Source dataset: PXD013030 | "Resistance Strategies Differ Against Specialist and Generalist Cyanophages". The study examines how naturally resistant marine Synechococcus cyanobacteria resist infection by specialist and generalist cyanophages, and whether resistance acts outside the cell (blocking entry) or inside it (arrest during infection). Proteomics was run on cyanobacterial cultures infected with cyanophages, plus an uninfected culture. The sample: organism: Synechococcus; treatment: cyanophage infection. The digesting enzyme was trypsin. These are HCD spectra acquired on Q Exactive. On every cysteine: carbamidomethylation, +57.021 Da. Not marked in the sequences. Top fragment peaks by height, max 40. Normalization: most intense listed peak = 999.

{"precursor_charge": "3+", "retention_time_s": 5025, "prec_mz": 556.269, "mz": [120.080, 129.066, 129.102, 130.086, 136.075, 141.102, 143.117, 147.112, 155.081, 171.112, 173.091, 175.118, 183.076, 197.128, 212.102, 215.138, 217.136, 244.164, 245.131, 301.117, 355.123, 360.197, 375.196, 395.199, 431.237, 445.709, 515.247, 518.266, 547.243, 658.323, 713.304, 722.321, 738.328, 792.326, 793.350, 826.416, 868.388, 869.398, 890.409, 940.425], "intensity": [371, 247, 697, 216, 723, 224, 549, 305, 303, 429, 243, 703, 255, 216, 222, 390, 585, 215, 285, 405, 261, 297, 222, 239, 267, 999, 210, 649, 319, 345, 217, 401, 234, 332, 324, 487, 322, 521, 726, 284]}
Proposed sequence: MLTTQTTPAGM[+15.9949]SAANR
Assignment confidence: near certain
Modified residues: oxidation on M11 | Formula: C66H115N21O25S2 | Monoisotopic mass: 1665.7814 Da | Bonds covered: 8 of 15 | Precursor neutral mass: 1665.785 Da
Peaks accounted for: 175.118 = y1, 360.197 = y3, 431.237 = y4, 518.266 = y5, 722.321 = y7, 793.350 = y8, 890.409 = y9, 445.709 = y9++, 245.131 = b2, 826.416 = y9-CH4SO, 658.323 = b6-H2O, 217.136 = a2